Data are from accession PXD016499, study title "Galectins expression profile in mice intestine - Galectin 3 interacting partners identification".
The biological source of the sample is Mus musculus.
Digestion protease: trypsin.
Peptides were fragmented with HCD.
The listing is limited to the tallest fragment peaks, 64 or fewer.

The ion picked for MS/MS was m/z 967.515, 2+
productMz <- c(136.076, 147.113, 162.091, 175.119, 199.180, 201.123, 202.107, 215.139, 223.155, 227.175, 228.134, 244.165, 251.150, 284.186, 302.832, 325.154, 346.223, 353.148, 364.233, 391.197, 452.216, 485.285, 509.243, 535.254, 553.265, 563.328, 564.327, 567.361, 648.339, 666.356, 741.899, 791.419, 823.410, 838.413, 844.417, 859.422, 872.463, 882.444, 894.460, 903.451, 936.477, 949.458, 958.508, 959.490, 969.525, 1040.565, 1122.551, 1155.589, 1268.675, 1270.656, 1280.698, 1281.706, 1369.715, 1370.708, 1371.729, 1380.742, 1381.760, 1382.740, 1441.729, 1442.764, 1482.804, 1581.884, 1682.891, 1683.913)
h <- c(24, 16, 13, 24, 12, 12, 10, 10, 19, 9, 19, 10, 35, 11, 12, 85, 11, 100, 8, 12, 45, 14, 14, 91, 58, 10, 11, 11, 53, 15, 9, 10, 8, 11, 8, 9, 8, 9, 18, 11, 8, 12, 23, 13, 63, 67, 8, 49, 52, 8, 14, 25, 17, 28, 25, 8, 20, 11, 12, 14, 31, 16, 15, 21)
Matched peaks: 136.076 = imm Y, 147.113 = y1, 162.091 = a1, 199.180 = internal II-CO, 201.123 = internal VT, 215.139 = internal TI, 227.175 = internal II, 325.154 = a2, 353.148 = b2, 452.216 = b3, 535.254 = b4-H2O, 553.265 = b4, 648.339 = b5-H2O, 666.356 = b5, 741.899 = y13^2+, 872.463 = y7, 894.460 = b7, 958.508 = p-H2O^2+, 969.525 = y8, 1040.565 = y9, 1155.589 = y10, 1268.675 = y11, 1381.760 = y12, 1482.804 = y13, 1581.884 = y14
Sequences that fit:
- [Delta:H(2)C(2)]-YYVTIIDAPGHRDFIK | probable, 90%
Share of listed intensity explained: 63% | Backbone bonds with an ion: 9 of 15 | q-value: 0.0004 | Protein match: Elongation factor 1-alpha 1 (Eef1a1, P10126) | Protein positions: 85-100 | Species: Mus musculus | Observed mass: 1933.015 Da | Order not fixed by the main ion series: Y1-Y2, G10-I15